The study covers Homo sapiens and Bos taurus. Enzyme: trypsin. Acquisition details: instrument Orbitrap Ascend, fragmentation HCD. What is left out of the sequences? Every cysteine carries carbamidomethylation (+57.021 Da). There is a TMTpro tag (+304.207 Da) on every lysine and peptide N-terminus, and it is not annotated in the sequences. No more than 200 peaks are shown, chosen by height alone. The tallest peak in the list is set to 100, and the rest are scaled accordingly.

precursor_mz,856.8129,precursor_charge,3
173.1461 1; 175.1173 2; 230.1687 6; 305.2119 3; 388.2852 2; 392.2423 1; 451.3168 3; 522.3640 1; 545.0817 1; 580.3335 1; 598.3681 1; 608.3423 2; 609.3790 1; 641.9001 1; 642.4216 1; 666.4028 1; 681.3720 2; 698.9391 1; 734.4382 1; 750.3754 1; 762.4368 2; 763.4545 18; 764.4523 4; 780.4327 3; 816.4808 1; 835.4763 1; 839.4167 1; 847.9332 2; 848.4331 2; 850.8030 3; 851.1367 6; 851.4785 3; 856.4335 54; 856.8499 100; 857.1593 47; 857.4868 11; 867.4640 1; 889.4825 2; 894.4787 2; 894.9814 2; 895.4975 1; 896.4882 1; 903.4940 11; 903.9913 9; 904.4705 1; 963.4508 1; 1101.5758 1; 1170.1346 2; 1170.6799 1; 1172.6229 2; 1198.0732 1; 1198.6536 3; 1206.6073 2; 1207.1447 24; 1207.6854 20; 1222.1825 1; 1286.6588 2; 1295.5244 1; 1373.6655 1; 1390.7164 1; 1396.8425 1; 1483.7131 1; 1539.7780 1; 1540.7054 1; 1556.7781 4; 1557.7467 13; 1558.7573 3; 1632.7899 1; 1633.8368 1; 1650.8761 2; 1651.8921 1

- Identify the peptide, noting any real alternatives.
  * SSTTVSSFANSKPGSAK: 0.99

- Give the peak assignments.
  305.2119 is intact tag | 392.2423 is b1 | 451.3168 is y1 | 522.3640 is y2 | 580.3335 is b3 | 609.3790 is y3 | 641.9001 is y7^2 | 666.4028 is y4 | 681.3720 is b4 | 734.4382 is y9^2 | 762.4368 is b5-H2O | 763.4545 is y5 | 764.4523 is y5 13C | 780.4327 is b5 | 850.8030 is prec-H2O^3 | 851.1367 is prec-NH3^3 | 851.4785 is prec-NH3^3 13C | 867.4640 is b6 | 894.4787 is b12-H2O^2 | 894.9814 is b12-H2O^2 13C | 903.4940 is b12^2 | 903.9913 is b12^2 13C | 1101.5758 is b8 | 1172.6229 is b9 | 1286.6588 is b10 | 1373.6655 is b11 | 1396.8425 is y8

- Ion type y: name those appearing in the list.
  y1, y2, y3, y4, y5, y7, y8 and y9.

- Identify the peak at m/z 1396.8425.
  m/z 1396.8425 corresponds to y8, i.e. the last 8 residues (NSKPGSAK), charge 1+.